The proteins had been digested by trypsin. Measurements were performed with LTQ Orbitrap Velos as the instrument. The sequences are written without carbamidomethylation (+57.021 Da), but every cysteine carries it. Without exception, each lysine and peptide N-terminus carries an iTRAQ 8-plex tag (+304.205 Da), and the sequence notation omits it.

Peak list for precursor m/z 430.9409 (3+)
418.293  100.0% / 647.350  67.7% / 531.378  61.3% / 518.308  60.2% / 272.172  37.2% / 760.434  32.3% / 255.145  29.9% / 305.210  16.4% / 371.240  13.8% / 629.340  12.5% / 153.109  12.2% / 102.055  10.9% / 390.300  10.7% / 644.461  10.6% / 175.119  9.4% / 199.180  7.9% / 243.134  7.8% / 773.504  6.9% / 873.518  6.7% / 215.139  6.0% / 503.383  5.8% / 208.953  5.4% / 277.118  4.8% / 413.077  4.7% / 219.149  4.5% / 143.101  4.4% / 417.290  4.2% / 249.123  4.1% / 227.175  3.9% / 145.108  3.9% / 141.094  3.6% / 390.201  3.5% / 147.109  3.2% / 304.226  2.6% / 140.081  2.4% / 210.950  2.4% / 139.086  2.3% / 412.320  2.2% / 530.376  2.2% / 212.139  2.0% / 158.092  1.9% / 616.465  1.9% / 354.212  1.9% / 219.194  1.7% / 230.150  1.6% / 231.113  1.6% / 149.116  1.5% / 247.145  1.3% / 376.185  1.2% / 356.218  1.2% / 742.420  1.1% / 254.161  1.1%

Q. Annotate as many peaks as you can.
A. {"175.12": "y1+", "272.17": "y2+", "371.24": "y3+", "518.31": "y4+", "647.35": "y5+", "760.43": "y6+", "873.52": "y7+", "418.29": "b1+", "531.38": "b2+", "644.46": "b3+", "773.50": "b4+", "158.09": "y1-NH3+", "254.16": "y2-H2O+", "255.15": "y2-NH3+", "354.21": "y3-NH3+", "629.34": "y5-H2O+", "742.42": "y6-H2O+", "390.30": "a1+", "503.38": "a2+", "616.47": "a3+", "199.18": "int LL-CO", "215.14": "int LE-CO", "219.15": "int FV-CO", "227.18": "int LL", "243.13": "int LE", "247.15": "int FV", "249.12": "int EF-CO", "277.12": "int EF", "356.22": "int LLE", "376.19": "int EFV", "390.20": "int LEF", "102.06": "immonium E", "305.21": "whole tag"}

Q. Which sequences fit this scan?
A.
* ILLEFVPR	99%

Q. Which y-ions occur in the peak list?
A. y1, y2, y3, y4, y5, y6 and y7.

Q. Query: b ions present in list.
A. b1, b2, b3 and b4.

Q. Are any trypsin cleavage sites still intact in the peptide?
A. It has none.